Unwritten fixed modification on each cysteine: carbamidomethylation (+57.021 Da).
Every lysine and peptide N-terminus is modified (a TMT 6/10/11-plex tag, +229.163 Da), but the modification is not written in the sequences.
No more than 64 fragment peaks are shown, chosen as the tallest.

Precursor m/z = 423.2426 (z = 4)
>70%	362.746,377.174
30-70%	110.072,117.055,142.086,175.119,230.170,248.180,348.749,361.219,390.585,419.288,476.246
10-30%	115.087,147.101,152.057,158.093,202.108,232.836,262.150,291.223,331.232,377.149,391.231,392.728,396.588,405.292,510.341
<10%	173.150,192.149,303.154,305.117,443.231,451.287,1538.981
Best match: KHLLS(+79.97)PDVSR - 0.99
Formula: C66[13C]8H127N18[15N]2O22P; Calculated mass: 1688.9381 Da; Share of listed intensity explained: 43%; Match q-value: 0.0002; From protein: Voltage-dependent R-type calcium channel subunit alpha-1E (Cacna1e, Q61290); Location: 2050-2059; Order not shown by the fragments: K1-H2, L4-P6
Fragment annotation:
175.119,y1 +R
262.150,y2 +S
361.219,y3 +V
476.246,y4 +D
362.746,b2^2+ +KH
419.288,b3^2+ +L
158.093,y1-NH3
510.341,b5-H3PO4^2+
110.072,H immonium
230.170,intact tag

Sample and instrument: The sample originates from Mus musculus. Phosphoproteomics of mouse models of neurodegeneration (CK-p25, 5XFAD, Tau P301S) in hippocampus and cortex, compared with wild-type or control mice. TMT-multiplexed peptides were enriched for phosphotyrosine, MAPK/CDK substrate motifs or global phosphopeptides. Recorded for this sample: method: TMT labelled, phosphopeptide enrichment, LC-MS/MS. Enzyme used for proteolysis: trypsin. The experiment used HCD for fragmentation.